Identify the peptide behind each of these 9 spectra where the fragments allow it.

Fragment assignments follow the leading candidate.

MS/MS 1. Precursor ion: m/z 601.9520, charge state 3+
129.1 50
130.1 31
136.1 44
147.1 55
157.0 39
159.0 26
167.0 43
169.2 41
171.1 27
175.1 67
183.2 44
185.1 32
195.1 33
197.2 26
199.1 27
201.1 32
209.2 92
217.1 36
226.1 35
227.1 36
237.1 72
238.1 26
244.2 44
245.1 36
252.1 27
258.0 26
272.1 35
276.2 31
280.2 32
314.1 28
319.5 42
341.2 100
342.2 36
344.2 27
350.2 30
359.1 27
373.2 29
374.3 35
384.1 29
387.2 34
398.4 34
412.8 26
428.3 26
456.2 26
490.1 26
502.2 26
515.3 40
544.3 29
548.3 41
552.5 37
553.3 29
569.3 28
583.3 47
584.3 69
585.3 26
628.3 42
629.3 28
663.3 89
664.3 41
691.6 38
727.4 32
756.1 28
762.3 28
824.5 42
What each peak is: 147.1 = y1 +K, 244.2 = y2 +P, 341.2 = y3 +P, 171.1 = y3^2, 428.3 = y4 +S, 515.3 = y5 +S, 628.3 = y6 +L, 727.4 = y7 +V, 824.5 = y8 +P, 412.8 = y8^2, 456.2 = y9^2 +S, 185.1 = b2 +SP, 272.1 = b3 +S, 387.2 = b4 +D, 129.1 = y1-18, 157.0 = a2, 359.1 = a4, 569.3 = b6-98 or y11^2
Peptide call: SPSDLS(ph)PESPVLSSPPK (75%); alternatively SPSDLSPES(ph)PVLSSPPK (20%)
Localization is not certain.
From protein: Stathmin-3 (Stmn3, O70166)
Location: 60-76
Species: Mus musculus

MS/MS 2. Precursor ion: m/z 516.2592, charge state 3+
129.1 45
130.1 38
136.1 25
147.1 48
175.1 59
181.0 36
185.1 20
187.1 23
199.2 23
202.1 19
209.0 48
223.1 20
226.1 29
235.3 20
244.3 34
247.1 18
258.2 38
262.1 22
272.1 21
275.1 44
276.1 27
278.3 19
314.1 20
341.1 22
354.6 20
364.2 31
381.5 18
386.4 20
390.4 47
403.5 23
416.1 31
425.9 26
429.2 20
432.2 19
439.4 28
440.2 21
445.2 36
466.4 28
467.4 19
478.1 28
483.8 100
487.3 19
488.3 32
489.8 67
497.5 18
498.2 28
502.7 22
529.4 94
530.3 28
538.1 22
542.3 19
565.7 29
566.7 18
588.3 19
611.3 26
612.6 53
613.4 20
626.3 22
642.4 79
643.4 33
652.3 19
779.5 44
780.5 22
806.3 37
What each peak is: 175.1 = y1 +R, 529.4 = y4 +LQI, 642.4 = y5 +I, 779.5 = y6 +H, 390.4 = y6^2, 502.7 = y8^2 +PQ, 275.1 = b2 +HH, 445.2 = b4-98, 223.1 = b4-98^2, 542.3 = b5-98, 247.1 = a2, 272.1 = b4^2 or b5-98^2, 483.8 = precursor-98^3, 530.3 = y4+i, 643.4 = y5+i, 780.5 = y6+i
Peptide call: HHTS(ph)PQHILQIR (70%); alternatively HHT(ph)SPQHILQIR (30%)
Localization is not certain.
From protein: Serine/threonine-protein kinase SIK3 (Sik3, Q6P4S6)
Location: 1104-1115
Species: Mus musculus

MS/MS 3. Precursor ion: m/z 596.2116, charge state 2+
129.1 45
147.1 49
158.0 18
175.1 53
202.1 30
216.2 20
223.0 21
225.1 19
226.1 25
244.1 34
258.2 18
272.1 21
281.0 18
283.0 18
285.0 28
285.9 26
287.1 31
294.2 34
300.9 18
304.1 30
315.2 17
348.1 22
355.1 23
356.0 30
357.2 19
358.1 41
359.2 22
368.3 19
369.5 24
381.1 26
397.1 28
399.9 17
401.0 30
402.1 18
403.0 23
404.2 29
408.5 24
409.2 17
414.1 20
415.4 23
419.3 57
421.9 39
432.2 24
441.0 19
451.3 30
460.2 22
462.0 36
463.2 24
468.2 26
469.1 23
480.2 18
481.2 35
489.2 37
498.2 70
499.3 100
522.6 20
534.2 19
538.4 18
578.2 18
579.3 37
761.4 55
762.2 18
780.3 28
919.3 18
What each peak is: 304.1 = y2 +ER, 419.3 = y3 +D, 534.2 = y4 +D, 404.2 = b5, 761.4 = y7-98, 244.1 = b3-18, 315.2 = b4-18, 147.1 = a2, 175.1 = y1 or b2, 919.3 = b10-98 or y9-98, 762.2 = y7-98+i
Peptide call: SSSAAS(ph)SDDER (65%); alternatively SSSAASS(ph)DDER (35%)
Localization is not certain.
From protein: PiggyBac transposable element-derived protein 5 (Pgbd5, D3YZI9)
Location: 54-64
Species: Mus musculus

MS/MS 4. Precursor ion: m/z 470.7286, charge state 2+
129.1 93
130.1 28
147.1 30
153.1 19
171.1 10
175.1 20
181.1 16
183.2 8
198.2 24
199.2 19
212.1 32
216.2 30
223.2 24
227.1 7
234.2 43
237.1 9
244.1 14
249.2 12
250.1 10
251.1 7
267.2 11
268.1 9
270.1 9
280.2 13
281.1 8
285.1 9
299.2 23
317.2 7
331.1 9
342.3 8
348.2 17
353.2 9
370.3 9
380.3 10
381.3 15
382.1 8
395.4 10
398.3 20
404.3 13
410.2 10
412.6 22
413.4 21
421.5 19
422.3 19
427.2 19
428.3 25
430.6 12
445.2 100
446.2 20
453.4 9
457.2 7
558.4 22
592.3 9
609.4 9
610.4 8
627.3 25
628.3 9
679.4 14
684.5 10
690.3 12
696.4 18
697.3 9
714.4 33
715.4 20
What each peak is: 147.1 = y1 +K, 234.2 = y2 +S, 348.2 = y3 +N, 445.2 = y4 +P, 558.4 = y5 +L, 216.2 = b2 +KS, 129.1 = y1-18, 427.2 = y4-18, 428.3 = y4-17, 627.3 = y6-98, 714.4 = y7-98, 198.2 = b2-18, 285.1 = b3-98, 398.3 = b4-98, 609.4 = b6-98, 690.3 = b6-17, 696.4 = b7-98, 446.2 = y4+i, 628.3 = y6-98+i, 697.3 = b7-98+i
Peptide call: KSS(ph)LPNSK (70%); alternatively KS(ph)SLPNSK (30%)
Localization is not certain.
From protein: Receptor-type tyrosine-protein phosphatase delta (Ptprd, Q64487)
Location: 1301-1308
Species: Mus musculus

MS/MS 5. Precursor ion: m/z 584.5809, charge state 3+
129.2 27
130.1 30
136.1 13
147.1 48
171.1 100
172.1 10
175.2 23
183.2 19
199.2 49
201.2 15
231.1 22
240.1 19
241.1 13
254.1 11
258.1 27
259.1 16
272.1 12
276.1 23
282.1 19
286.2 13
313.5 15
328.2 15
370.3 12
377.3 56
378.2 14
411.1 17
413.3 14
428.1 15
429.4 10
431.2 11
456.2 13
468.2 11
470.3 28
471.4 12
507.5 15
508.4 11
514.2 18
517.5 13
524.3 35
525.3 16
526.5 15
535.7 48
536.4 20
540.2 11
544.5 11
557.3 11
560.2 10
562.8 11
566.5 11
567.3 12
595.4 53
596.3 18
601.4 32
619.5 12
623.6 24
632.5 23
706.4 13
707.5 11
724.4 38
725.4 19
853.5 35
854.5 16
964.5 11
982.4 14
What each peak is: 147.1 = y1 +K, 276.1 = y2 +E, 377.3 = y3 +T, 524.3 = y4 +F, 595.4 = y5 +A, 724.4 = y6 +E, 853.5 = y7 +E, 982.4 = y8 +E, 199.2 = b2 +VV, 286.2 = b3 +S, 129.2 = y1-18, 130.1 = y1-17, 706.4 = y6-18, 456.2 = b5-98, 171.1 = a2, 378.2 = y3+i, 525.3 = y4+i, 596.3 = y5+i, 725.4 = y6+i, 854.5 = y7+i
Peptide call: VVSS(ph)TSEEEEAFTEK (40%); alternatively VVSST(ph)SEEEEAFTEK (25%); alternatively VVSSTS(ph)EEEEAFTEK (20%); alternatively VVS(ph)STSEEEEAFTEK (10%)
Localization is not certain.
From protein: Oxidation resistance protein 1 (Oxr1, Q4KMM3)
Location: 199-213
Species: Mus musculus

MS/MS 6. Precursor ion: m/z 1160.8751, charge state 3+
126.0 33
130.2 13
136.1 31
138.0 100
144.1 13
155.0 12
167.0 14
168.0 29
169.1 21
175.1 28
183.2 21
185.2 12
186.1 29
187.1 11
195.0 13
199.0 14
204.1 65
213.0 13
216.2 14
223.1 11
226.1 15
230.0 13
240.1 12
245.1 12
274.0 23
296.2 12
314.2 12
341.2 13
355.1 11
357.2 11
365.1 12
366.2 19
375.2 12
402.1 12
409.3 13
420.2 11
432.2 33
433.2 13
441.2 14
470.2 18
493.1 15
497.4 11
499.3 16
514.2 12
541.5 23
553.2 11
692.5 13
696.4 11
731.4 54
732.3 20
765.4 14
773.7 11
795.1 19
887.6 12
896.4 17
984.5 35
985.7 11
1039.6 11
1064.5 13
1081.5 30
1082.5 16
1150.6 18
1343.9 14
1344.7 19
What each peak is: -
Peptide call: unidentified

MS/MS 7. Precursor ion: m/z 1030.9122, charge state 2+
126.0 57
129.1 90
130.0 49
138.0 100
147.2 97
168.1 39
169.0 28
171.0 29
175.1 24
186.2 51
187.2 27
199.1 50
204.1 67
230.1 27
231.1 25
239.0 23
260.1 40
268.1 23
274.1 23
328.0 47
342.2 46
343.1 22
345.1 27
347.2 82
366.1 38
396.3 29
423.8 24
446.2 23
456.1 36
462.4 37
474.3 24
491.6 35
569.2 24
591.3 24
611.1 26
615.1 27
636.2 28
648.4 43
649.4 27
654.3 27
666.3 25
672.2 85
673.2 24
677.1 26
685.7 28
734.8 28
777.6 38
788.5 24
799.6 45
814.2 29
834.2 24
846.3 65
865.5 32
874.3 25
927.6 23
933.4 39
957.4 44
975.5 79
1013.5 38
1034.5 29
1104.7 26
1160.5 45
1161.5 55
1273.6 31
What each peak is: 147.2 = y1 +K, 260.1 = y2 +L, 347.2 = y3 +S, 462.4 = y4 +D, 591.3 = y5 +E, 648.4 = y6 +G, 777.6 = y7 +E, 129.1 = y1-18, 846.3 = y8-98, 975.5 = y9-98, 1160.5 = y11-98, 1273.6 = y12-98, 199.1 = b2-18, 672.2 = b6-18
Peptide call: ESEDNDLGKES(ph)EGEDSLK (99%)
Calculated mass: 2059.8107 Da
Bond coverage: 7 of 17
From protein: 17S U2 SnRNP complex component HTATSF1 (Htatsf1, Q8BGC0)
Location: 518-535
Species: Mus musculus
Order not shown by the fragments: E1-S11

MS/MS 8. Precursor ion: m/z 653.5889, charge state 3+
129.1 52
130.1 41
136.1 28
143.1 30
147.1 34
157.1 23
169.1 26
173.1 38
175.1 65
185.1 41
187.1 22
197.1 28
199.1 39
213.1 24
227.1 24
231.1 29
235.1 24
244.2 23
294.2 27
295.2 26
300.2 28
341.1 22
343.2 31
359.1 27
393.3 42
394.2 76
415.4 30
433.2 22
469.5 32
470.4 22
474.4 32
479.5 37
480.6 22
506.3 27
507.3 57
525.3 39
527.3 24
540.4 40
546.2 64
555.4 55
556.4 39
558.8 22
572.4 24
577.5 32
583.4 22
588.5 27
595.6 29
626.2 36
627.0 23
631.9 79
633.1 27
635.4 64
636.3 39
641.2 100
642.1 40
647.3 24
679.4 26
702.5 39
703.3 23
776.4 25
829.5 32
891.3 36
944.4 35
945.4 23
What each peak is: 175.1 = y1 +R, 433.2 = y3 +EE, 546.2 = y4 +I, 647.3 = y5 +T, 776.4 = y6 +E, 891.3 = y7 +D, 558.8 = y9^2 +PQ, 157.1 = y1-18, 583.4 = b11-18^2
Peptide call: DSDDSAAT(ph)PQDETIEER (80%); alternatively DS(ph)DDSAATPQDETIEER (10%); alternatively DSDDS(ph)AATPQDETIEER (10%)
Localization is not certain.
From protein: Triple functional domain protein (Trio, Q0KL02)
Location: 1817-1833
Species: Mus musculus

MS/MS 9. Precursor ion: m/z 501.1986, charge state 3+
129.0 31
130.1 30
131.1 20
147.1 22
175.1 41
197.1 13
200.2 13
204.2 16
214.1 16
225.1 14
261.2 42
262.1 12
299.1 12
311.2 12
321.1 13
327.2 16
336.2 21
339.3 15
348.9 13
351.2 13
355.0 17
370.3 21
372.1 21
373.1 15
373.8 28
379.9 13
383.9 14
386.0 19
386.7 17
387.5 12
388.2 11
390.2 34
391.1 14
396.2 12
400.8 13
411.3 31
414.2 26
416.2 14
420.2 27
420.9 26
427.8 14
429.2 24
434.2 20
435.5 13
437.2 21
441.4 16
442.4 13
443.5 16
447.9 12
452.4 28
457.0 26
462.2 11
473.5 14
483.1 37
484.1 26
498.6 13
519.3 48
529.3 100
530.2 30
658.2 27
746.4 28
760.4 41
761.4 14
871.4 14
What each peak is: 147.1 = y1 +K, 204.2 = y2 +G, 261.2 = y3 +G, 390.2 = y4 +E, 519.3 = y5 +E, 214.1 = b2 +GR, 414.2 = b4 +AE, 529.3 = b5 +D, 658.2 = b6 +E, 129.0 = y1-18, 746.4 = y8-98, 373.8 = y8-98^2, 197.1 = b2-17, 396.2 = b4-18, 530.2 = b5+i
Peptide call: GRAEDEGS(ph)TEEGGK (85%); alternatively GRAEDEGST(ph)EEGGK (10%)
Localization is not certain.
Calculated mass: 1500.5730 Da
Bond coverage: 9 of 13
From protein: Transcription elongation factor A protein-like 5 (Tceal5, Q8CCT4)
Location: 16-29
Species: Mus musculus
Order not shown by the fragments: G1-R2, A3-E4, G7-T9

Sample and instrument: The sample derives from Mus musculus. The instrument used was Orbitrap Fusion Lumos. Fragments were measured at unit resolution, so match them within 0.5 m/z.